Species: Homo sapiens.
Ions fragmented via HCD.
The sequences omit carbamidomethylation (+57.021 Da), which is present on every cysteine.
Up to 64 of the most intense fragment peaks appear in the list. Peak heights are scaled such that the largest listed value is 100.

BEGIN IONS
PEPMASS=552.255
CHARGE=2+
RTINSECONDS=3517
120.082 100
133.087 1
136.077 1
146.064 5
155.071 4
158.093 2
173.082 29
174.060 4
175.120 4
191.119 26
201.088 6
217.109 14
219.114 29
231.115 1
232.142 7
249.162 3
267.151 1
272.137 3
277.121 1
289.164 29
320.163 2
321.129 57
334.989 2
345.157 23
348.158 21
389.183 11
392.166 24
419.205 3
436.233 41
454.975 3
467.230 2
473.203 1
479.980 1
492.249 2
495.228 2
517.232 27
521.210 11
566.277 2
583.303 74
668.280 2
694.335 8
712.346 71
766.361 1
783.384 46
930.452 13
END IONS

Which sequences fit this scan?
1. (+42.01)-MFAEFFGGR (99%)

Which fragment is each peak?
120.08 (immonium F); 583.30 (y5); 712.35 (y6); 321.13 (b2); 783.38 (y7); 436.23 (y4); 289.16 (y3); 219.11 (FA internal); 191.12 (FA-28 internal); 392.17 (b3); 348.16 (FAE internal); 930.45 (y8); 521.21 (b4); 694.34 (y6-18); 232.14 (y2); 201.09 (AE internal); 146.06 (a1); 175.12 (y1); 174.06 (b1); 272.14 (y3-17); 419.21 (y4-17); 495.23 (FAEF internal); 158.09 (y1-17); 566.28 (y5-17); 668.28 (b5); 277.12 (EF internal); 766.36 (y7-17)

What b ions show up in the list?
b1, b2, b3, b4 and b5.

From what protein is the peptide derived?
DnaJ homolog subfamily B member 1 (DNAJB1, P25685), residues 101 to 109.